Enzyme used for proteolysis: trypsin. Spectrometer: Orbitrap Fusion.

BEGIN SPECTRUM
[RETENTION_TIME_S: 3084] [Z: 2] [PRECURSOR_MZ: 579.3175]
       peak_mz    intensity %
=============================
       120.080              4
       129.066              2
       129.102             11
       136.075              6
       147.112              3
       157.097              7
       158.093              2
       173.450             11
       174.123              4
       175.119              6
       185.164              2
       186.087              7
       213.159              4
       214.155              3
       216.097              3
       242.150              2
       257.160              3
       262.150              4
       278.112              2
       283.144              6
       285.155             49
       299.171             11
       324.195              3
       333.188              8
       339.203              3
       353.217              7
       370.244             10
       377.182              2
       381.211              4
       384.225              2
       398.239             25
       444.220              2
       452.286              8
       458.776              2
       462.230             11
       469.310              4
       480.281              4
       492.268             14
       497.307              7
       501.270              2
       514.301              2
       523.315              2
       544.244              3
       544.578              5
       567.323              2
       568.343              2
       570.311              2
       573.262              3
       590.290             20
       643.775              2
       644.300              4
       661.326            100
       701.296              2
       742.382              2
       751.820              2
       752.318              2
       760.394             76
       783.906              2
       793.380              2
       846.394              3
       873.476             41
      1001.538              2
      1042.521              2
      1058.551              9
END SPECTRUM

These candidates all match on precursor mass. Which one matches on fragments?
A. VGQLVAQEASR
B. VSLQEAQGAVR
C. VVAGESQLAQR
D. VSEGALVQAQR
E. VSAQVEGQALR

A
Matched fragment ions of the b and y series: 16 for A, 2 for B, 2 for C, 2 for D and 2 for E.

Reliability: very high
Assigned peaks:
175.119: y1
262.150: y2
333.188: y3
462.230: y4
590.290: y5
661.326: y6
760.394: y7
873.476: y8
1001.538: y9
501.270: y9^2
1058.551: y10
157.097: b2
285.155: b3
398.239: b4
497.307: b5
568.343: b6
158.093: y1-17
444.220: y4-18
573.262: y5-17
644.300: y6-17
742.382: y7-18
492.268: y9-18^2
381.211: b4-17
480.281: b5-17
129.102: a2
257.160: a3
370.244: a4
469.310: a5
570.311: precursor-18^2
185.164: internal LV-28
186.087: internal GQ
213.159: internal LV
214.155: internal QL-28
242.150: internal QL
299.171: internal GQL